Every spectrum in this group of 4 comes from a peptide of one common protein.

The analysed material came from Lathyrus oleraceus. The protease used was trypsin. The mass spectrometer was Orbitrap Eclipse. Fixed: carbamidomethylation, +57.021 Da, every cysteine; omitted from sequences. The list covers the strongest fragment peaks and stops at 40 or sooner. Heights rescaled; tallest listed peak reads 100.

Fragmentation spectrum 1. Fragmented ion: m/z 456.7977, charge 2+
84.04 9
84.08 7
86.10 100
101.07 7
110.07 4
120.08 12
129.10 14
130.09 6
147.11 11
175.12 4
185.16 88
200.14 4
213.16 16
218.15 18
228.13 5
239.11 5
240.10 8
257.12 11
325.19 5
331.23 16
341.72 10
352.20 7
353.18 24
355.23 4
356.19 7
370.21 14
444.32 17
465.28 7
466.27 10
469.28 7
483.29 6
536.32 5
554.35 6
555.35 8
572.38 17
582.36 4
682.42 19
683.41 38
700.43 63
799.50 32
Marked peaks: [(84.04, "immonium Q-NH3"), (84.08, "immonium K-NH3"), (86.10, "immonium L/I"), (101.07, "immonium Q"), (129.10, "y1-H2O"), (130.09, "y1-NH3"), (147.11, "y1"), (185.16, "a2"), (200.14, "y2-H2O"), (213.16, "b2"), (218.15, "y2"), (228.13, "internal VQ"), (257.12, "internal QQ"), (331.23, "y3"), (355.23, "internal QLL"), (356.19, "internal VQQ"), (370.21, "internal QQL"), (444.32, "y4"), (469.28, "b4"), (483.29, "internal QQLL"), (555.35, "y5-NH3"), (572.38, "y5"), (582.36, "b5"), (683.41, "y6-NH3"), (700.43, "y6"), (799.50, "y7")]
Best hit: IVQQLLAK (99%)

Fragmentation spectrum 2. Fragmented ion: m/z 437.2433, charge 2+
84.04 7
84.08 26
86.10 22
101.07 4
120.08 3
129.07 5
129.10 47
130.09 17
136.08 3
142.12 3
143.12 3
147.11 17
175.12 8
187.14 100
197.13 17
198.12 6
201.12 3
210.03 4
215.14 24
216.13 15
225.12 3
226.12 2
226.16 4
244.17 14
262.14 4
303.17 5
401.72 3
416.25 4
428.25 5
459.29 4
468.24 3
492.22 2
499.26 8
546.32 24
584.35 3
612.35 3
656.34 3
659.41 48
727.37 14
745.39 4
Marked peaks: [(84.08, "immonium K-NH3"), (86.10, "immonium L/I"), (101.07, "a2"), (129.07, "b2"), (129.10, "y1-H2O"), (130.09, "y1-NH3"), (147.11, "y1"), (262.14, "y2"), (401.72, "y7^2"), (499.26, "b5"), (584.35, "a6"), (612.35, "b6"), (727.37, "b7")]
Best hit: AGVRDLDK (99%)

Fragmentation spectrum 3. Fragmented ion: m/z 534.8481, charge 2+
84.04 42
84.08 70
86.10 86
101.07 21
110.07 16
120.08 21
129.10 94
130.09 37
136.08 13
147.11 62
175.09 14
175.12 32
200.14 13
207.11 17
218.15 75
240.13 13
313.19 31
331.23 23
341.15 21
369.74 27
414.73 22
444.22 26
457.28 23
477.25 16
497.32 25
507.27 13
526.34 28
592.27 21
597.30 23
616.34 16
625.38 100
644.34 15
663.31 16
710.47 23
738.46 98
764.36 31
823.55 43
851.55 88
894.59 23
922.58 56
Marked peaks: [(84.04, "immonium Q-NH3"), (84.08, "immonium K-NH3"), (86.10, "immonium L/I"), (101.07, "immonium Q"), (129.10, "y1-H2O"), (130.09, "y1-NH3"), (147.11, "y1"), (200.14, "y2-H2O"), (218.15, "y2"), (313.19, "b5^2"), (331.23, "y3"), (369.74, "b6^2"), (497.32, "b4"), (526.34, "parent-NH3^2"), (625.38, "b5"), (710.47, "a6"), (738.46, "b6"), (823.55, "a7"), (851.55, "b7"), (894.59, "a8"), (922.58, "b8")]
Best hit: RIVQQLLAK (99%)

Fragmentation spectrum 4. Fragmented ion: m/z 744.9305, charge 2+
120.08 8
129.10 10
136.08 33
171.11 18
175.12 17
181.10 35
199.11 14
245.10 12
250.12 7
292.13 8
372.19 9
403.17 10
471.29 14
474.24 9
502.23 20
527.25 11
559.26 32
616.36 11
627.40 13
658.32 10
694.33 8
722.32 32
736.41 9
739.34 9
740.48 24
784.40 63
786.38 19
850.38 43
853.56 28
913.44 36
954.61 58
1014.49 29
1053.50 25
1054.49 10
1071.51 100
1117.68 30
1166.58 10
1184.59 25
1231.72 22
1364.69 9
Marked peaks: [(129.10, "y1-H2O"), (136.08, "immonium Y"), (372.19, "b4"), (471.29, "y5"), (616.36, "y11^2"), (627.40, "y6"), (740.48, "y7"), (853.56, "y8"), (954.61, "y9"), (1117.68, "y10"), (1231.72, "y11")]
Best hit: SGINYTIIRPGGLK (99%)

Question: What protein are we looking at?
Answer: NAD(P)-binding domain-containing protein (KIW84_041239, A0A9D4X7J3, Pisum sativum).

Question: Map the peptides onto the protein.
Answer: RIVQQLLAK (71-79), IVQQLLAK (72-79), AGVRDLDK (85-92), SGINYTIIRPGGLK (211-224).

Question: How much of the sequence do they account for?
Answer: 11% of the sequence (31 out of 291 residues).